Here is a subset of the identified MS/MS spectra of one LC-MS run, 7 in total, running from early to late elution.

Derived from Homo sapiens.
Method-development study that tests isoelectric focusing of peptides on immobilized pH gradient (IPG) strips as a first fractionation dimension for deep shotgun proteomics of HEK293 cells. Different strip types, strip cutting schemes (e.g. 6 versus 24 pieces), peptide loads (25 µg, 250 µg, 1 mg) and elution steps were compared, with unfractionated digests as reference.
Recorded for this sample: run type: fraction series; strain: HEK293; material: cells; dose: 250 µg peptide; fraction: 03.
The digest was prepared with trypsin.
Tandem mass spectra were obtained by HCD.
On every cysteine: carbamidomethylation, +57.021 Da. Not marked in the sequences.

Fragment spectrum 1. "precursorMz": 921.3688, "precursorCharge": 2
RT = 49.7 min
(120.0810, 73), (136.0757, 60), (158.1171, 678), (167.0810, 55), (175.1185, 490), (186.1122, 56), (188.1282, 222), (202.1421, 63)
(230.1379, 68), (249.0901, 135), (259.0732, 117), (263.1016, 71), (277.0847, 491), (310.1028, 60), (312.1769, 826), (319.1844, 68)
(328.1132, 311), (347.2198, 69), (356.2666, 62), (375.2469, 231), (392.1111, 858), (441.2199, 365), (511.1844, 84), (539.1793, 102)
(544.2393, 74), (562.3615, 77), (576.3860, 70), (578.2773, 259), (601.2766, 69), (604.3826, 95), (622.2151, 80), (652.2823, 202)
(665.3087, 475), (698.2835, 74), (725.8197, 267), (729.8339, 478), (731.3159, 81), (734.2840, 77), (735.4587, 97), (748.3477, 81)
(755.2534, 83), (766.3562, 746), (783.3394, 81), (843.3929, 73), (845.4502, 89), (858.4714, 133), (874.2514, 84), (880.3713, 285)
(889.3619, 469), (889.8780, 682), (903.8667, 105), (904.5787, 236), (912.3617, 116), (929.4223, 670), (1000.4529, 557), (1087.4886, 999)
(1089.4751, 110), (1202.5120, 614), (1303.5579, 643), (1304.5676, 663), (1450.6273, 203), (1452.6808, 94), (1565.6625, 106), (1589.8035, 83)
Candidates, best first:
- M[Oxidation]EDFTDSAYTSHEHR, confident
Molecular formula: C76H108N22O30S
Precursor error: -5.0 ppm
Residues the ladder does not order: M1-E2
Assigned peaks:
(120.0810, 73) [Imm-F], (136.0757, 60) [Imm-Y], (158.1171, 678) [?], (167.0810, 55) [?], (175.1185, 490) [y(1)+], (186.1122, 56) [?], (188.1282, 222) [?], (202.1421, 63) [?]
(230.1379, 68) [?], (249.0901, 135) [a(2)+], (259.0732, 117) [b(2)-H2O+], (263.1016, 71) [internal DF], (277.0847, 491) [b(2)+], (310.1028, 60) [?], (312.1769, 826) [y(2)+], (319.1844, 68) [?]
(328.1132, 311) [b(3)-CH4SO+], (347.2198, 69) [?], (356.2666, 62) [?], (375.2469, 231) [?], (392.1111, 858) [b(3)+], (441.2199, 365) [y(3)+], (511.1844, 84) [a(4)+], (539.1793, 102) [b(4)+]
(544.2393, 74) [?], (562.3615, 77) [?], (576.3860, 70) [?], (578.2773, 259) [y(4)+], (601.2766, 69) [?], (604.3826, 95) [?], (622.2151, 80) [b(5)-H2O+], (652.2823, 202) [y(11)++]
(665.3087, 475) [y(5)+], (698.2835, 74) [?], (725.8197, 267) [y(12)++], (729.8339, 478) [?], (731.3159, 81) [?], (734.2840, 77) [?], (735.4587, 97) [?], (748.3477, 81) [y(6)-H2O+]
(755.2534, 83) [b(6)+], (766.3562, 746) [y(6)+], (783.3394, 81) [y(13)++], (843.3929, 73) [?], (845.4502, 89) [?], (858.4714, 133) [?], (874.2514, 84) [?], (880.3713, 285) [?]
(889.3619, 469) [?], (889.8780, 682) [?], (903.8667, 105) [?], (904.5787, 236) [?], (912.3617, 116) [parent-H2O++], (929.4223, 670) [y(7)+], (1000.4529, 557) [y(8)+], (1087.4886, 999) [y(9)+]
(1089.4751, 110) [?], (1202.5120, 614) [y(10)+], (1303.5579, 643) [y(11)+], (1304.5676, 663) [y(11)+ M+1], (1450.6273, 203) [y(12)+], (1452.6808, 94) [?], (1565.6625, 106) [y(13)+], (1589.8035, 83) [?]

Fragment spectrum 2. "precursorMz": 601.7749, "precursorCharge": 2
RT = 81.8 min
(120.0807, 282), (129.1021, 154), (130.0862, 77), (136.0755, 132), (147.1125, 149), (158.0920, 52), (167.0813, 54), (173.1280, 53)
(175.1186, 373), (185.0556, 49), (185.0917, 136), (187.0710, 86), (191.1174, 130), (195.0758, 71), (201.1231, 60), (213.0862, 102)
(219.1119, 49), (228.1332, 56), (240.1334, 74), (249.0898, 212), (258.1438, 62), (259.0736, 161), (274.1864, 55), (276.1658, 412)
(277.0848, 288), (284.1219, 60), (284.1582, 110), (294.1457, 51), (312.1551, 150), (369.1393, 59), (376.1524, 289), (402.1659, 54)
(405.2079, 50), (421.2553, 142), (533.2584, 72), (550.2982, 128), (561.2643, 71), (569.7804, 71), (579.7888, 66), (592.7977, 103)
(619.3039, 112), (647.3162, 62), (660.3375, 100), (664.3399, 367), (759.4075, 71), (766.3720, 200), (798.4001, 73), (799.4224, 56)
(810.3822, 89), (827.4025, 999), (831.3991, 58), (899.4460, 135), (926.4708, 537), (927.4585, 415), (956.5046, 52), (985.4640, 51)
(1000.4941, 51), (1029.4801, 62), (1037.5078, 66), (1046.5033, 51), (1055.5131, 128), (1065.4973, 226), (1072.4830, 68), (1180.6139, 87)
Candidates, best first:
- M[Oxidation]EVYNEFVR, confident
Molecular formula: C53H79N13O17S
Precursor error: -7.1 ppm
Residues the ladder does not order: none
Assigned peaks:
(120.0807, 282) [Imm-F], (129.1021, 154) [?], (130.0862, 77) [?], (136.0755, 132) [Imm-Y], (147.1125, 149) [?], (158.0920, 52) [y(1)-NH3+], (167.0813, 54) [?], (173.1280, 53) [?]
(175.1186, 373) [y(1)+], (185.0556, 49) [?], (185.0917, 136) [?], (187.0710, 86) [?], (191.1174, 130) [?], (195.0758, 71) [?], (201.1231, 60) [?], (213.0862, 102) [b(2)-CH4SO+]
(219.1119, 49) [?], (228.1332, 56) [?], (240.1334, 74) [?], (249.0898, 212) [a(2)+], (258.1438, 62) [?], (259.0736, 161) [b(2)-H2O+], (274.1864, 55) [y(2)+], (276.1658, 412) [?]
(277.0848, 288) [b(2)+], (284.1219, 60) [?], (284.1582, 110) [?], (294.1457, 51) [?], (312.1551, 150) [b(3)-CH4SO+], (369.1393, 59) [?], (376.1524, 289) [b(3)+], (402.1659, 54) [?]
(405.2079, 50) [?], (421.2553, 142) [y(3)+], (533.2584, 72) [?], (550.2982, 128) [y(4)+], (561.2643, 71) [?], (569.7804, 71) [parent-CH4SO++], (579.7888, 66) [?], (592.7977, 103) [?]
(619.3039, 112) [?], (647.3162, 62) [y(5)-NH3+], (660.3375, 100) [?], (664.3399, 367) [y(5)+], (759.4075, 71) [?], (766.3720, 200) [?], (798.4001, 73) [?], (799.4224, 56) [?]
(810.3822, 89) [y(6)-NH3+], (827.4025, 999) [y(6)+], (831.3991, 58) [?], (899.4460, 135) [?], (926.4708, 537) [y(7)+], (927.4585, 415) [?], (956.5046, 52) [?], (985.4640, 51) [?]
(1000.4941, 51) [?], (1029.4801, 62) [?], (1037.5078, 66) [y(8)-H2O+], (1046.5033, 51) [?], (1055.5131, 128) [y(8)+], (1065.4973, 226) [?], (1072.4830, 68) [?], (1180.6139, 87) [?]

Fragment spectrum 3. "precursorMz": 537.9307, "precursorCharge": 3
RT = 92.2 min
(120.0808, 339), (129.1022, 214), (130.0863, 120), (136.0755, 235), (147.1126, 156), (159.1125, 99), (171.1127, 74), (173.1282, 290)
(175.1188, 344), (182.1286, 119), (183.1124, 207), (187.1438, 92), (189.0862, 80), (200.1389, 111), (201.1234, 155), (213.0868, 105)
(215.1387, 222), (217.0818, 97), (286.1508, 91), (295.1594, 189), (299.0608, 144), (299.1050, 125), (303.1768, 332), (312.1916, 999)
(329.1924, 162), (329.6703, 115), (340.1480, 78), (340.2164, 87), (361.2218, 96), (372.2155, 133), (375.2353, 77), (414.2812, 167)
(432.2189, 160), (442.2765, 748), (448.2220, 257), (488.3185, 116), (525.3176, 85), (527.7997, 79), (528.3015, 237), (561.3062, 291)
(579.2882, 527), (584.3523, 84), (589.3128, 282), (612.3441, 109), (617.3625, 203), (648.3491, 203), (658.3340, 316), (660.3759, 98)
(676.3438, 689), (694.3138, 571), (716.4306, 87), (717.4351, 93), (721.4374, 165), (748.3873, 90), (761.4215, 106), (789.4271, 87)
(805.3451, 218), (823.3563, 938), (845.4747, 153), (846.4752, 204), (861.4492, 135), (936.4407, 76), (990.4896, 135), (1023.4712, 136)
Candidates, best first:
- RATIM[Oxidation]SLEDFEQR, confident
Molecular formula: C67H110N20O24S
Precursor error: -1.2 ppm
Residues the ladder does not order: R1-T3
Assigned peaks:
(120.0808, 339) [Imm-F], (129.1022, 214) [?], (130.0863, 120) [?], (136.0755, 235) [?], (147.1126, 156) [?], (159.1125, 99) [?], (171.1127, 74) [?], (173.1282, 290) [internal SL-CO]
(175.1188, 344) [y(1)+], (182.1286, 119) [?], (183.1124, 207) [internal SL-H2O], (187.1438, 92) [internal TI-CO], (189.0862, 80) [?], (200.1389, 111) [?], (201.1234, 155) [internal SL], (213.0868, 105) [?]
(215.1387, 222) [internal TI], (217.0818, 97) [?], (286.1508, 91) [y(2)-NH3+], (295.1594, 189) [b(5)++], (299.0608, 144) [?], (299.1050, 125) [?], (303.1768, 332) [y(2)+], (312.1916, 999) [?]
(329.1924, 162) [b(3)+], (329.6703, 115) [b(6)-H2O++], (340.1480, 78) [?], (340.2164, 87) [?], (361.2218, 96) [?], (372.2155, 133) [?], (375.2353, 77) [?], (414.2812, 167) [a(4)+]
(432.2189, 160) [y(3)+], (442.2765, 748) [b(4)+], (448.2220, 257) [?], (488.3185, 116) [?], (525.3176, 85) [?], (527.7997, 79) [?], (528.3015, 237) [?], (561.3062, 291) [?]
(579.2882, 527) [y(4)+], (584.3523, 84) [?], (589.3128, 282) [b(5)+], (612.3441, 109) [b(6)-CH4SO+], (617.3625, 203) [?], (648.3491, 203) [a(6)+], (658.3340, 316) [b(6)-H2O+], (660.3759, 98) [?]
(676.3438, 689) [b(6)+], (694.3138, 571) [y(5)+], (716.4306, 87) [?], (717.4351, 93) [?], (721.4374, 165) [?], (748.3873, 90) [?], (761.4215, 106) [?], (789.4271, 87) [b(7)+]
(805.3451, 218) [y(6)-H2O+], (823.3563, 938) [y(6)+], (845.4747, 153) [?], (846.4752, 204) [?], (861.4492, 135) [?], (936.4407, 76) [y(7)+], (990.4896, 135) [?], (1023.4712, 136) [y(8)+]

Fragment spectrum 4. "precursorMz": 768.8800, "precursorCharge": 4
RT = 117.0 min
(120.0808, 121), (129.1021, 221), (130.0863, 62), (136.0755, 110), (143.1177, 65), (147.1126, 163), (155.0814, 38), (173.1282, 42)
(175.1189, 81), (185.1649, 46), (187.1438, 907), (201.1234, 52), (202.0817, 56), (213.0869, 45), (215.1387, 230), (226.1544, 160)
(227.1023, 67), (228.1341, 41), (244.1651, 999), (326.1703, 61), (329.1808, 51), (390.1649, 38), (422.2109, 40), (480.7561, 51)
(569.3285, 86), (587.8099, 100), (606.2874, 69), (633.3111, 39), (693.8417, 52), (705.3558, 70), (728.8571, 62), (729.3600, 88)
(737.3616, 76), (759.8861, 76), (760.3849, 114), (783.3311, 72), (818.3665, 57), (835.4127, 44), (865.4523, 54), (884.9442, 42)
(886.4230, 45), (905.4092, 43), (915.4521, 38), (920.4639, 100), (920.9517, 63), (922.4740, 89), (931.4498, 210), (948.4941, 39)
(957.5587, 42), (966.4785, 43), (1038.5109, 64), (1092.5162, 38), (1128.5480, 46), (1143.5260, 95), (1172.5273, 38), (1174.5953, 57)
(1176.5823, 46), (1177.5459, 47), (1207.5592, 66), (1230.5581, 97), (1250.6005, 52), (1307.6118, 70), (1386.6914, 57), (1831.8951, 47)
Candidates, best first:
- TLNSSAASQHPEYLVSPDPEHLEPIDPK as its M+1 isotope, probable
Molecular formula: C135H207N35O47
Residues the ladder does not order: T1-L2, S4-V15, P17-D18, P19-E23, P24-D26
Assigned peaks:
(120.0808, 121) [?], (129.1021, 221) [y(1)-H2O+], (130.0863, 62) [y(1)-NH3+], (136.0755, 110) [Imm-Y], (143.1177, 65) [?], (147.1126, 163) [y(1)+], (155.0814, 38) [?], (173.1282, 42) [?]
(175.1189, 81) [?], (185.1649, 46) [?], (187.1438, 907) [a(2)+], (201.1234, 52) [?], (202.0817, 56) [internal NS], (213.0869, 45) [internal PD], (215.1387, 230) [b(2)+], (226.1544, 160) [y(2)-H2O+]
(227.1023, 67) [internal PE], (228.1341, 41) [internal LN], (244.1651, 999) [y(2)+], (326.1703, 61) [internal PID], (329.1808, 51) [b(3)+], (390.1649, 38) [internal PEY], (422.2109, 40) [?], (480.7561, 51) [?]
(569.3285, 86) [y(5)+], (587.8099, 100) [y(10)++], (606.2874, 69) [internal PEHLE], (633.3111, 39) [?], (693.8417, 52) [y(12)++], (705.3558, 70) [?], (728.8571, 62) [y(13)-NH3++], (729.3600, 88) [y(13)-NH3++ M+1]
(737.3616, 76) [y(13)++], (759.8861, 76) [?], (760.3849, 114) [?], (783.3311, 72) [?], (818.3665, 57) [?], (835.4127, 44) [?], (865.4523, 54) [?], (884.9442, 42) [?]
(886.4230, 45) [?], (905.4092, 43) [?], (915.4521, 38) [?], (920.4639, 100) [?], (920.9517, 63) [?], (922.4740, 89) [?], (931.4498, 210) [?], (948.4941, 39) [?]
(957.5587, 42) [?], (966.4785, 43) [?], (1038.5109, 64) [?], (1092.5162, 38) [?], (1128.5480, 46) [?], (1143.5260, 95) [?], (1172.5273, 38) [?], (1174.5953, 57) [y(10)+]
(1176.5823, 46) [?], (1177.5459, 47) [?], (1207.5592, 66) [?], (1230.5581, 97) [?], (1250.6005, 52) [?], (1307.6118, 70) [?], (1386.6914, 57) [y(12)+], (1831.8951, 47) [y(16)-NH3+]

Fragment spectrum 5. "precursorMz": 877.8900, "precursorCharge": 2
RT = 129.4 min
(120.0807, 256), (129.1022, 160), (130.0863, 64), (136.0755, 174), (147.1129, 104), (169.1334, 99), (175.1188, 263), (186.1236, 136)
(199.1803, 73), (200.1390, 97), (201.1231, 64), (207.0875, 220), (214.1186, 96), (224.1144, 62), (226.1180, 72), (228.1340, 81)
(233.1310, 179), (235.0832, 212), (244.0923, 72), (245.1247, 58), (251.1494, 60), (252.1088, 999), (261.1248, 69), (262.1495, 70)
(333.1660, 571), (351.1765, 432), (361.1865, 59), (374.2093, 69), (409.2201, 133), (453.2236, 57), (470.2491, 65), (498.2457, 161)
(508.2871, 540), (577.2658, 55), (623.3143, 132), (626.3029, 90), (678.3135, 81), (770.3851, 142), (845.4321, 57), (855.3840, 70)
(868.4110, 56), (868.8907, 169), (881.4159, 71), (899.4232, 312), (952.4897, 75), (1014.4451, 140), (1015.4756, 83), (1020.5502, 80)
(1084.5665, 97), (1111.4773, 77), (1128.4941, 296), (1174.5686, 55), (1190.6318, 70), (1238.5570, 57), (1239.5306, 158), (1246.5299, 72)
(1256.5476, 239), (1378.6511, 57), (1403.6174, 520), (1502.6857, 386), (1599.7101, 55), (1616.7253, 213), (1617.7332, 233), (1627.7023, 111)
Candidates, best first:
- HNVFQNDEFDVFSR as its M+1 isotope, probable
Molecular formula: C78H108N22O25
Residues the ladder does not order: none
Assigned peaks:
(120.0807, 256) [Imm-F], (129.1022, 160) [?], (130.0863, 64) [?], (136.0755, 174) [?], (147.1129, 104) [?], (169.1334, 99) [?], (175.1188, 263) [y(1)+], (186.1236, 136) [internal NV-CO]
(199.1803, 73) [?], (200.1390, 97) [?], (201.1231, 64) [?], (207.0875, 220) [?], (214.1186, 96) [internal NV], (224.1144, 62) [a(2)+], (226.1180, 72) [?], (228.1340, 81) [?]
(233.1310, 179) [?], (235.0832, 212) [b(2)-NH3+], (244.0923, 72) [?], (245.1247, 58) [y(2)-NH3+], (251.1494, 60) [?], (252.1088, 999) [b(2)+], (261.1248, 69) [?], (262.1495, 70) [y(2)+]
(333.1660, 571) [b(3)-H2O+], (351.1765, 432) [b(3)+], (361.1865, 59) [internal NVF], (374.2093, 69) [?], (409.2201, 133) [y(3)+], (453.2236, 57) [?], (470.2491, 65) [a(4)+], (498.2457, 161) [b(4)+]
(508.2871, 540) [y(4)+], (577.2658, 55) [?], (623.3143, 132) [y(5)+], (626.3029, 90) [b(5)+], (678.3135, 81) [?], (770.3851, 142) [y(6)+], (845.4321, 57) [?], (855.3840, 70) [b(7)+]
(868.4110, 56) [?], (868.8907, 169) [parent-NH3++], (881.4159, 71) [y(7)-H2O+], (899.4232, 312) [y(7)+], (952.4897, 75) [?], (1014.4451, 140) [y(8)+], (1015.4756, 83) [?], (1020.5502, 80) [?]
(1084.5665, 97) [?], (1111.4773, 77) [y(9)-NH3+], (1128.4941, 296) [y(9)+], (1174.5686, 55) [?], (1190.6318, 70) [?], (1238.5570, 57) [y(10)-H2O+], (1239.5306, 158) [y(10)-NH3+], (1246.5299, 72) [?]
(1256.5476, 239) [y(10)+], (1378.6511, 57) [?], (1403.6174, 520) [y(11)+], (1502.6857, 386) [y(12)+], (1599.7101, 55) [y(13)-NH3+], (1616.7253, 213) [y(13)+], (1617.7332, 233) [y(13)+ M+1], (1627.7023, 111) [?]

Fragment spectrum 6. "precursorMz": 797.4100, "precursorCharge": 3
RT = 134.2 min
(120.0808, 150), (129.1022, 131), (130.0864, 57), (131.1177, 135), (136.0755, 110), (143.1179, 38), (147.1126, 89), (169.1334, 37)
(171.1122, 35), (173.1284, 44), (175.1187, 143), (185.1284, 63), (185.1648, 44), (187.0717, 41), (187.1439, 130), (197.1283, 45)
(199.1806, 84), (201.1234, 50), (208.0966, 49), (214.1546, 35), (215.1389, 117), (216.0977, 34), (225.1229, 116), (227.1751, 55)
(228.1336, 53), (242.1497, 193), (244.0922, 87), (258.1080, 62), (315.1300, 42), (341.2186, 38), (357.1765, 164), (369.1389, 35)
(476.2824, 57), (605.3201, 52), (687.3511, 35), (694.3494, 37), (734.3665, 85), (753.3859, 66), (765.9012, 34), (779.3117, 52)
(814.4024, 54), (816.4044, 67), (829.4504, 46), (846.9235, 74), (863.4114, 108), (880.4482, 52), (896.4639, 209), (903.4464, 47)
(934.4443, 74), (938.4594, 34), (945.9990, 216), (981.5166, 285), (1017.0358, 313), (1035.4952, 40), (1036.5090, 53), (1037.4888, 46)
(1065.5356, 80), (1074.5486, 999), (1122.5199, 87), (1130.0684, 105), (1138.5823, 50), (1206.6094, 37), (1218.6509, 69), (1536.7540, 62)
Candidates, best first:
- LQDAAVVRPGFLSTAEEETLSR as its M+1 isotope, probable
Molecular formula: C103H169N29O36
Residues the ladder does not order: P9-L12, T19-S21
Assigned peaks:
(120.0808, 150) [Imm-F], (129.1022, 131) [?], (130.0864, 57) [?], (131.1177, 135) [?], (136.0755, 110) [?], (143.1179, 38) [internal AV-CO], (147.1126, 89) [?], (169.1334, 37) [?]
(171.1122, 35) [internal AV], (173.1284, 44) [internal LS-CO], (175.1187, 143) [y(1)+], (185.1284, 63) [?], (185.1648, 44) [?], (187.0717, 41) [internal DA], (187.1439, 130) [internal TL-CO], (197.1283, 45) [internal TL-H2O]
(199.1806, 84) [?], (201.1234, 50) [internal LS], (208.0966, 49) [?], (214.1546, 35) [a(2)+], (215.1389, 117) [internal TL], (216.0977, 34) [internal QD-CO], (225.1229, 116) [b(2)-NH3+], (227.1751, 55) [?]
(228.1336, 53) [?], (242.1497, 193) [b(2)+], (244.0922, 87) [internal QD], (258.1080, 62) [internal DAA], (315.1300, 42) [internal QDA], (341.2186, 38) [internal AAVV], (357.1765, 164) [b(3)+], (369.1389, 35) [?]
(476.2824, 57) [y(4)+], (605.3201, 52) [y(5)+], (687.3511, 35) [?], (694.3494, 37) [?], (734.3665, 85) [y(6)+], (753.3859, 66) [?], (765.9012, 34) [?], (779.3117, 52) [?]
(814.4024, 54) [?], (816.4044, 67) [?], (829.4504, 46) [?], (846.9235, 74) [y(15)++], (863.4114, 108) [y(7)+], (880.4482, 52) [?], (896.4639, 209) [y(16)++], (903.4464, 47) [?]
(934.4443, 74) [y(8)+], (938.4594, 34) [?], (945.9990, 216) [y(17)++], (981.5166, 285) [y(18)++], (1017.0358, 313) [y(19)++], (1035.4952, 40) [y(9)+], (1036.5090, 53) [?], (1037.4888, 46) [?]
(1065.5356, 80) [y(20)-H2O++], (1074.5486, 999) [y(20)++], (1122.5199, 87) [y(10)+], (1130.0684, 105) [y(21)-NH3++], (1138.5823, 50) [y(21)++], (1206.6094, 37) [?], (1218.6509, 69) [?], (1536.7540, 62) [y(14)+]

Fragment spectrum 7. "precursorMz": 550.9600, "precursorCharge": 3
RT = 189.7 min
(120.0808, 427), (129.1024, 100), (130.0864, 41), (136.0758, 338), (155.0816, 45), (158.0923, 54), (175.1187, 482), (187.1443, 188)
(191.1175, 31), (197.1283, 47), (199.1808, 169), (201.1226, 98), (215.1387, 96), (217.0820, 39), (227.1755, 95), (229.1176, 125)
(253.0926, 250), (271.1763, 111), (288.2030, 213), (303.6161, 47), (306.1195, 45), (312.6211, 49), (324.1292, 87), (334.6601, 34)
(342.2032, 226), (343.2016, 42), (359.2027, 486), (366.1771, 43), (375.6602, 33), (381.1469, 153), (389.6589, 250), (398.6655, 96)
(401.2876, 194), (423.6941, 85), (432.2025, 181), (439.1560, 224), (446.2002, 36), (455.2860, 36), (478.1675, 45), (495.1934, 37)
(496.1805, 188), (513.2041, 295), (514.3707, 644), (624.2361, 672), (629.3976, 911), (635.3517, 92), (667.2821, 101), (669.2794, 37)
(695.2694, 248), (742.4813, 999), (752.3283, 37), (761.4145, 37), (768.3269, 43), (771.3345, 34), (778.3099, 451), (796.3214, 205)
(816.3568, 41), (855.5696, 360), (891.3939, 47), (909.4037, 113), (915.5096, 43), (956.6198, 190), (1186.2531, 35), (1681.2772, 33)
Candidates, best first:
- HDADGQATLLN[Deamidated]LLLR, probable
Molecular formula: C71H119N21O24
Precursor error: -9.4 ppm
Residues the ladder does not order: H1-D2
Assigned peaks:
(120.0808, 427) [?], (129.1024, 100) [?], (130.0864, 41) [?], (136.0758, 338) [?], (155.0816, 45) [?], (158.0923, 54) [y(1)-NH3+], (175.1187, 482) [y(1)+], (187.1443, 188) [internal TL-CO]
(191.1175, 31) [?], (197.1283, 47) [internal TL-H2O], (199.1808, 169) [internal LL-CO], (201.1226, 98) [internal LN[Deamidated]-CO], (215.1387, 96) [internal TL], (217.0820, 39) [?], (227.1755, 95) [internal LL], (229.1176, 125) [internal LN[Deamidated]]
(253.0926, 250) [b(2)+], (271.1763, 111) [y(2)-NH3+], (288.2030, 213) [y(2)+], (303.6161, 47) [b(6)-H2O++], (306.1195, 45) [b(3)-H2O+], (312.6211, 49) [b(6)++], (324.1292, 87) [b(3)+], (334.6601, 34) [?]
(342.2032, 226) [internal LLN[Deamidated]], (343.2016, 42) [?], (359.2027, 486) [?], (366.1771, 43) [?], (375.6602, 33) [?], (381.1469, 153) [?], (389.6589, 250) [b(8)-H2O++], (398.6655, 96) [b(8)++]
(401.2876, 194) [y(3)+], (423.6941, 85) [?], (432.2025, 181) [?], (439.1560, 224) [b(4)+], (446.2002, 36) [b(9)-H2O++], (455.2860, 36) [internal LLN[Deamidated]L], (478.1675, 45) [b(5)-H2O+], (495.1934, 37) [?]
(496.1805, 188) [b(5)+], (513.2041, 295) [?], (514.3707, 644) [y(4)+], (624.2361, 672) [b(6)+], (629.3976, 911) [y(5)+], (635.3517, 92) [?], (667.2821, 101) [a(7)+], (669.2794, 37) [?]
(695.2694, 248) [b(7)+], (742.4813, 999) [y(6)+], (752.3283, 37) [?], (761.4145, 37) [?], (768.3269, 43) [a(8)+], (771.3345, 34) [?], (778.3099, 451) [b(8)-H2O+], (796.3214, 205) [b(8)+]
(816.3568, 41) [?], (855.5696, 360) [y(7)+], (891.3939, 47) [b(9)-H2O+], (909.4037, 113) [b(9)+], (915.5096, 43) [?], (956.6198, 190) [y(8)+], (1186.2531, 35) [?], (1681.2772, 33) [?]